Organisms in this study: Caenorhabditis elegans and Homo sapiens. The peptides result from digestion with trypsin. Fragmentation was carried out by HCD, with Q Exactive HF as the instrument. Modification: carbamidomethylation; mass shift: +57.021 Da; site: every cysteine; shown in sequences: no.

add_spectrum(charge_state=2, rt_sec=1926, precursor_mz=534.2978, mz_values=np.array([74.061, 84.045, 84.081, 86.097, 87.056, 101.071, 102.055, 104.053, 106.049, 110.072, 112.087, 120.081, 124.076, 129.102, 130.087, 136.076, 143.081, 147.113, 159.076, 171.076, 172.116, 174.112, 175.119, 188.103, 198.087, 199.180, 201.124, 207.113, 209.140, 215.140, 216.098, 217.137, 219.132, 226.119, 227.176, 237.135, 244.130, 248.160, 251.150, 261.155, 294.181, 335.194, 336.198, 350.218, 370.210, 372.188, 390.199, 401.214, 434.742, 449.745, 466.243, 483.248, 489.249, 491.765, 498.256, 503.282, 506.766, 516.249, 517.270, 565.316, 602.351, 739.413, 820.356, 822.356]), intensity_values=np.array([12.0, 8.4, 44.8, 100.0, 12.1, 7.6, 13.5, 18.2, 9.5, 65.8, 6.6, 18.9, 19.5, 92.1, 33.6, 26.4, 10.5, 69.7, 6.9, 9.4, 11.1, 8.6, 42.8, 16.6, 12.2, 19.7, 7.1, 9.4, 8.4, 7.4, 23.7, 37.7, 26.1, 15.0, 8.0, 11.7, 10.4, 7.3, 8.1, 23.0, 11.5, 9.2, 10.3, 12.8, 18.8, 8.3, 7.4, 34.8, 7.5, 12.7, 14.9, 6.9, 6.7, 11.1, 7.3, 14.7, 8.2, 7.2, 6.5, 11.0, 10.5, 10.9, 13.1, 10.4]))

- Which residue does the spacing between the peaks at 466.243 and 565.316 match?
  The difference is 99.073, which corresponds to valine (V), residue mass 99.068.

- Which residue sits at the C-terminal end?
  Lysine, written K.

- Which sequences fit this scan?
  {"NTLHVIENK": 0.99}

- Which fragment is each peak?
  - 74.061: immonium T
- 84.045: immonium E-H2O
- 84.081: immonium K-NH3
- 86.097: immonium L/I
- 87.056: a1
- 102.055: immonium E
- 110.072: immonium H
- 129.102: y1-H2O
- 130.087: y1-NH3
- 147.113: y1
- 188.103: a2
- 198.087: b2-H2O
- 216.098: b2
- 244.130: y2-NH3
- 261.155: y2
- 350.218: int(LHV)
- 370.210: y6 2+
- 372.188: y3-H2O
- 390.199: y3
- 466.243: b4
- 503.282: y4
- 565.316: b5
- 602.351: y5
- 739.413: y6

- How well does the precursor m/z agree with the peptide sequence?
  By calculation the m/z is 534.2958, which means an error of +3.7 ppm.

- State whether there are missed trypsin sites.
  Count: 0.

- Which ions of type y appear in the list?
  y1, y2, y3, y4, y5 and y6.

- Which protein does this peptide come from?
  TPR_REGION domain-containing protein (CELE_D2005.4, Q93410, Caenorhabditis elegans), residues 41 to 49.